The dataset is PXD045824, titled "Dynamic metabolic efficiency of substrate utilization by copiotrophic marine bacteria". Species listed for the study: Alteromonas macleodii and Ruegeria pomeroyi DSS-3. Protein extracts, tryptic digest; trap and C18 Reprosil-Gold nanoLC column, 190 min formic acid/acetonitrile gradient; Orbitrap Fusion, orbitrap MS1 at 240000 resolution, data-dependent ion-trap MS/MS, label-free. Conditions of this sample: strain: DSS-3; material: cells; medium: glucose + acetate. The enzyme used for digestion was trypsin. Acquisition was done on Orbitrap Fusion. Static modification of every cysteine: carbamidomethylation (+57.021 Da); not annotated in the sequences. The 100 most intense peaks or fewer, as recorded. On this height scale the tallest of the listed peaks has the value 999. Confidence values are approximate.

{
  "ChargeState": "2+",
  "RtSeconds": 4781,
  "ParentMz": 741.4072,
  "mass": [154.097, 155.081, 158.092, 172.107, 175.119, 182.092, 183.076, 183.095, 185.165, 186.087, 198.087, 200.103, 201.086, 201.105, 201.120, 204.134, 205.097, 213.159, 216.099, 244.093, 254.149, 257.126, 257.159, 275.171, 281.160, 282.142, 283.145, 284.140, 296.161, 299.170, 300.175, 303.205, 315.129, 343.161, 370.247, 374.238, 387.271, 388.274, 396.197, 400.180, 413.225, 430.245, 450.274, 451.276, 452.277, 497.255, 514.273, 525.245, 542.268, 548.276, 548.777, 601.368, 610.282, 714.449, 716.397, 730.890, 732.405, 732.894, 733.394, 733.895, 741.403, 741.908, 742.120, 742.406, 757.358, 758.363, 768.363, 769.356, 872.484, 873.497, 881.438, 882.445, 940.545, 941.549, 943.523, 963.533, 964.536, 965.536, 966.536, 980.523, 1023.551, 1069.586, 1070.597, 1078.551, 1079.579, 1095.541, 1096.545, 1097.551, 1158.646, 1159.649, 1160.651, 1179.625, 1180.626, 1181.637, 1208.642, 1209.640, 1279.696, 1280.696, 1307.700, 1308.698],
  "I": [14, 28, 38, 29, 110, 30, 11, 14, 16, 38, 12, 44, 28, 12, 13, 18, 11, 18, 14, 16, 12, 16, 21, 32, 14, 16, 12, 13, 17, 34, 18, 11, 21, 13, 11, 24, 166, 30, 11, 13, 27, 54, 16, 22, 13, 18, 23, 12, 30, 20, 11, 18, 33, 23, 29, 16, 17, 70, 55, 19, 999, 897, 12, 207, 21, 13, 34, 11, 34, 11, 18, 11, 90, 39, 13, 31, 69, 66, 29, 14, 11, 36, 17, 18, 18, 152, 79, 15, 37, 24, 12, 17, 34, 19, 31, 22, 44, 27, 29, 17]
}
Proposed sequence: NAAREPEIVDLVR
Reliability: 99%
PTMs: none
Monoisotopic mass: 1480.7998 Da
Precursor error: +0.0 ppm
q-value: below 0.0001
Protein: UDP-N-acetylglucosamine 1-carboxyvinyltransferase (murA, Q5LL90)
Order not shown by the fragments: N1-A2, P6-E7, L11-V12
Interpreted peaks: a(2) at 158.092; y(1) at 175.119; internal-IV-CO at 185.165; b(2) at 186.087; internal-IV at 213.159; b(3) at 257.126; y(2)-NH3 at 257.159; y(3)-NH3 at 370.247; y(3) at 387.271; y(3) 13C at 388.274; b(4)-NH3 at 396.197; b(4) at 413.225; a(5) at 514.273; b(5)-NH3 at 525.245; b(5) at 542.268; b(10)++ at 548.276; b(10)++ 13C at 548.777; y(5) at 601.368; y(6) at 714.449; precursor-H2O++ at 732.405; precursor-NH3++ at 732.894; precursor-NH3++ 13C at 733.394; precursor-NH3++ 13C2 at 733.895; precursor++ at 741.403; precursor++ 13C at 741.908; precursor++ 13C2 at 742.406; b(7) at 768.363; b(8) at 881.438; b(8) 13C at 882.445; y(8) at 940.545; y(8) 13C at 941.549; b(9) at 980.523; y(9) at 1069.586; y(9) 13C at 1070.597; b(10) at 1095.541; b(10) 13C at 1096.545; b(10) 13C2 at 1097.551; y(11)-NH3 at 1279.696; y(11)-NH3 13C at 1280.696; b(12) at 1307.700; b(12) 13C at 1308.698